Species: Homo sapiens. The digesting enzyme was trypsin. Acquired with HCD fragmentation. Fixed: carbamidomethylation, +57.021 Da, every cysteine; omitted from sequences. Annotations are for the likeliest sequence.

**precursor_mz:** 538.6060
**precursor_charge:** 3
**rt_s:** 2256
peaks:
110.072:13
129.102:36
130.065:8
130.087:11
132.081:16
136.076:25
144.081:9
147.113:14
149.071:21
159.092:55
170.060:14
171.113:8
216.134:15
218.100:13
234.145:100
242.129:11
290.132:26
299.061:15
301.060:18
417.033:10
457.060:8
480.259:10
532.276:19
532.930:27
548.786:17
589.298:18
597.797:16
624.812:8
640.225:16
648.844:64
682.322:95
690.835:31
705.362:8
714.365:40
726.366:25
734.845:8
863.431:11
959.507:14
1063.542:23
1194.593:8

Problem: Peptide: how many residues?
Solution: Length: 13 residues.

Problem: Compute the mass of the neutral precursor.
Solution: Computed: 1612.796 Da. Method: (m/z − 1.00728) × 3.

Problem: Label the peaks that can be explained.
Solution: 147.113: y1 | 234.145: y2 | 959.507: y8 | 480.259: y8++ | 548.786: y9++ | 648.844: y11++ | 714.365: y12++ | 1194.593: b9 | 597.797: b9++ | 690.835: b11++ | 129.102: y1-H2O | 130.087: y1-NH3 | 216.134: y2-H2O | 705.362: y12-H2O++ | 624.812: b10-NH3++ | 682.322: b11-NH3++ | 290.132: a2 | 532.930: p-NH3+++ | 171.113: internal VA | 110.072: immonium H | 159.092: immonium W

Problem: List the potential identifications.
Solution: WMSLHHRFVADSK (confidence 99%)

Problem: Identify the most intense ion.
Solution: The m/z 234.145 peak is y2, meaning the last 2 residues (SK), charge 1+.

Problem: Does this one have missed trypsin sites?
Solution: 1, after R7.